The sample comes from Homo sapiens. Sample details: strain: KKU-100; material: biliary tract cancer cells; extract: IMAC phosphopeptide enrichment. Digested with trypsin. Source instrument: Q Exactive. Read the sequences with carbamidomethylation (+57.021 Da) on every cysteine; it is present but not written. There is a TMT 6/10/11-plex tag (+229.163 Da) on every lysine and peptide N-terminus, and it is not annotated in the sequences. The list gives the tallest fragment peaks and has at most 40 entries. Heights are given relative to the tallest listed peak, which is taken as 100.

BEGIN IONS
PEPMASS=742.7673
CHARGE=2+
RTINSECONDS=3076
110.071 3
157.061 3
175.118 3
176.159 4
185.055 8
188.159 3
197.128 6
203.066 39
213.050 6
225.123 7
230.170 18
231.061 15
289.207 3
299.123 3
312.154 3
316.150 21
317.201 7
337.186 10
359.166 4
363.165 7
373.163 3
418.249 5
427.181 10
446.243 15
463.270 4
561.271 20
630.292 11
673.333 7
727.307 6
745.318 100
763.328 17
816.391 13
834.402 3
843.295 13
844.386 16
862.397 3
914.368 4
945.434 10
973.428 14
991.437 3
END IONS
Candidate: SEDS(ph)DVELS(ph)D
Confidence: almost certain
Runners-up: none in contention
Precursor mass error: -0.5 ppm; Intensity explained: 63%; Bond coverage: 4 of 9; From protein: Zinc finger MYM-type protein 4 (ZMYM4, Q5VZL5); Protein positions: 1539-1548; Measured neutral mass: 1483.520 Da; Order taken from the database: S4-D5, V6-D10
Interpreted peaks: 203.066 = y2-H3PO4 | 230.170 = cleaved tag | 289.207 = a1 | 316.150 = y3-H3PO4 | 317.201 = b1 | 418.249 = a2 | 446.243 = b2 | 561.271 = b3 | 630.292 = b4-H3PO4 | 745.318 = b5-H3PO4 | 843.295 = b5 | 844.386 = b6-H3PO4 | 973.428 = b7-H3PO4